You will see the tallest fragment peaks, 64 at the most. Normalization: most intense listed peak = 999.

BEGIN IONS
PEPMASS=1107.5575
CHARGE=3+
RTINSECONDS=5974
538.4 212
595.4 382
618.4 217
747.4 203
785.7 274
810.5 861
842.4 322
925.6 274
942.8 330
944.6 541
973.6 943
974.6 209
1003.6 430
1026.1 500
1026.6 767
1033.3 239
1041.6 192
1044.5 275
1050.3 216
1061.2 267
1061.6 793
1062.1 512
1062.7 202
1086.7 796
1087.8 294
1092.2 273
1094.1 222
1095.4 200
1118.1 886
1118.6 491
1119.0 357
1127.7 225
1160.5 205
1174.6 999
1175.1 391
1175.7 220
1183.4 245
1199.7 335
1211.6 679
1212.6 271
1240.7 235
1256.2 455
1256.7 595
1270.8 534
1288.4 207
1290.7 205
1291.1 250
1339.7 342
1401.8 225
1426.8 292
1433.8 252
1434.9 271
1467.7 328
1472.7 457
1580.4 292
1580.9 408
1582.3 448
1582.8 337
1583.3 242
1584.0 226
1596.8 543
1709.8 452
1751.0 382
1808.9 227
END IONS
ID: [TMTpro]-STYSVSVVETDYDHYALLYSQGSK[TMTpro]
Confidence: fairly high, 90%
Modified residues: a TMTpro tag on the N-terminus and a TMTpro tag on K24
Formula: C137[13C]14H228N30[15N]4O49
Precursor mass error: -7.2 ppm
Bonds covered: 13 of 23
Peptide ends: one end was not made by the enzyme
Fragment matches: 538.4 y2 | 595.4 y3 | 810.5 y5 | 842.4 b5 | 944.6 b14++ | 973.6 y6 | 974.6 y6 isotope | 1026.1 b15++ | 1033.3 y15++ | 1061.6 b16++ | 1086.7 y7 | 1087.8 y7 isotope | 1118.1 b17++ | 1127.7 b8 | 1174.6 b18++ | 1199.7 y8 | 1256.2 b19++ | 1256.7 b9 | 1270.8 y9 | 1290.7 b20-H2O++ | 1339.7 b10-H2O | 1426.8 b23-H2O++ | 1433.8 y10 | 1434.9 y10 isotope | 1472.7 b11 | 1751.0 b13

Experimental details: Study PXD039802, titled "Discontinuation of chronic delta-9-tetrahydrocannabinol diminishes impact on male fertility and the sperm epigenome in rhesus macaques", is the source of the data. Sample origin: Macaca mulatta. Conditions of this sample: run type: fraction series; material: seminal fluid; mixed conditions: pre-THC, moderate THC, heavy THC and post-discontinuation samples plus pooled reference. Proteins were subjected to digestion with trypsin. The mass spectrometer was Orbitrap Fusion. Fragment m/z values are accurate only to about 0.5.